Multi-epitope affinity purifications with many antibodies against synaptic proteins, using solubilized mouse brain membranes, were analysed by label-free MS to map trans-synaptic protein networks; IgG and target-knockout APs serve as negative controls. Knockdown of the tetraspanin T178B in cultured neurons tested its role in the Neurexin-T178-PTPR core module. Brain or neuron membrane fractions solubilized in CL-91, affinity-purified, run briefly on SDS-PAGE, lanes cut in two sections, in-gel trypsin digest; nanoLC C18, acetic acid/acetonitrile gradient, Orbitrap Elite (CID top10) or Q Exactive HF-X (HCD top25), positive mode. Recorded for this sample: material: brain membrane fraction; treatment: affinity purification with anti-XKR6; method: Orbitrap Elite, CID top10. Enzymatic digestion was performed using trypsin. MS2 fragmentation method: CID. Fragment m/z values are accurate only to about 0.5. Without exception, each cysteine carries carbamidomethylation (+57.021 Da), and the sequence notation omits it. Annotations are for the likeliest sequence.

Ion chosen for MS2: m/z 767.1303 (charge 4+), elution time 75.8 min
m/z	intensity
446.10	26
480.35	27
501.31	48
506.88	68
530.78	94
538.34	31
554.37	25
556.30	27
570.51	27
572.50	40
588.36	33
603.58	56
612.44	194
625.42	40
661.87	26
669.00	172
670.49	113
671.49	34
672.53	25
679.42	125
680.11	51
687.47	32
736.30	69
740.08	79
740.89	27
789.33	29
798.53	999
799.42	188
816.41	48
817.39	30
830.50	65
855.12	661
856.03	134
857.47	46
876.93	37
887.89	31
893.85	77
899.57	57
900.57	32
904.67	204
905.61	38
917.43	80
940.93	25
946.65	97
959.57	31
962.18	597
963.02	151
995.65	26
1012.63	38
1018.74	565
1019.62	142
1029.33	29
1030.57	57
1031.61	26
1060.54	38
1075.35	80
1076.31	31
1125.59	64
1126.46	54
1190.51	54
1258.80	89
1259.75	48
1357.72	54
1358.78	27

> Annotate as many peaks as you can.
- y6, 670.49
- y7 +C, 830.50
- y8 +E, 959.57
- y9 +T, 1060.54
- y9(2+), 530.78
- y10(2+) +Y, 612.44
- y11(2+) +L, 669.00
- y13(2+) +VC, 798.53
- y14(2+) +L, 855.12
- y15(2+) +V, 904.67
- y16(2+) +D, 962.18
- y17(2+) +L, 1018.74
- y18(2+) +L, 1075.35
- b5, 501.31
- b6 +S, 588.36
- b7 +V, 687.47
- b8 +E, 816.41
- b10 +TL, 1030.57
- b12 +LD, 1258.80
- b13 +V, 1357.72
- b13(2+), 679.42
- b9-H2O, 899.57
- b10-H2O, 1012.63
- y6 M+1, 671.49
- b8 M+1, 817.39
- b10 M+1, 1031.61
- b12 M+1, 1259.75
- b13 M+1, 1358.78

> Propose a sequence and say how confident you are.
NDSALSVETLLDVLVCLYTECSHSALR [confident, 99%]

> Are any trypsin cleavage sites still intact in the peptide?
The peptide contains none.